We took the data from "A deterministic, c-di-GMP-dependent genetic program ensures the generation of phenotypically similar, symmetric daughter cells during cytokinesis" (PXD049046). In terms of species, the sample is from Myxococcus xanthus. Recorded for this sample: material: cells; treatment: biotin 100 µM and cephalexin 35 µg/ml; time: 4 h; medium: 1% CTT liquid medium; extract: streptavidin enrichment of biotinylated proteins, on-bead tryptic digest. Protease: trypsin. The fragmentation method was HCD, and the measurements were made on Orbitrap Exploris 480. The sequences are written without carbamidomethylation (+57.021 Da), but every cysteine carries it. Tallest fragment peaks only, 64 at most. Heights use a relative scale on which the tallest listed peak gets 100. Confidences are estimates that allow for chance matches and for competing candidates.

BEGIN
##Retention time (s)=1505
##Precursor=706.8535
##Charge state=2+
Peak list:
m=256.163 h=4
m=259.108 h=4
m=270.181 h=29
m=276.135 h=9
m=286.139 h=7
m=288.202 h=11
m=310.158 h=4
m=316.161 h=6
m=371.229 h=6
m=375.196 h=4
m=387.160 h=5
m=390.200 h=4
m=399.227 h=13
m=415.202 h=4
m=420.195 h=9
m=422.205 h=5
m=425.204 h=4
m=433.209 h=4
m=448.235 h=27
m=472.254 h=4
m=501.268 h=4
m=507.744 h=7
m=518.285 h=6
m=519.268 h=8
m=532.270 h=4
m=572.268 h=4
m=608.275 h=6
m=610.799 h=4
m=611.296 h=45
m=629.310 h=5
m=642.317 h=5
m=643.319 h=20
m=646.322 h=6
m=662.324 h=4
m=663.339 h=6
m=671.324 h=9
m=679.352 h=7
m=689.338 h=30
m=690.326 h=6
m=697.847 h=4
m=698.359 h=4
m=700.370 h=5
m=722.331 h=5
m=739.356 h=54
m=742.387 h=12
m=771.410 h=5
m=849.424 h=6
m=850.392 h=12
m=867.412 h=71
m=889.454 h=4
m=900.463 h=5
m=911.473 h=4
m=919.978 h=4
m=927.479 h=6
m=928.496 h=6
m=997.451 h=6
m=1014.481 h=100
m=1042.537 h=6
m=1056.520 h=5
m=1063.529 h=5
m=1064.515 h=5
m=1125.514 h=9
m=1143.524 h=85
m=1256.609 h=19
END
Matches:
  GVIEFQQYCIR (0.99)
Modified residues: only the fixed ones
Monoisotopic mass: 1411.6918 Da
Share of listed intensity explained: 64%
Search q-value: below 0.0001
Residues the ladder does not order: G1-V2, I10-R11
Peak assignments: y7+ at 1014.481, y8+ at 1143.524, y6+ at 867.412, y5+ at 739.356, y4+ at 611.296, b3+ at 270.181, y3+ at 448.235, y9+ at 1256.609, b4+ at 399.227, y6-NH3+ at 850.392, y2+ at 288.202, int. FQ at 276.135, y7++ at 507.744, y7-NH3+ at 997.451, a4+ at 371.229, y5-NH3+ at 722.331, y8++ at 572.268, precursor-H2O++ at 697.847, int. IEF at 390.200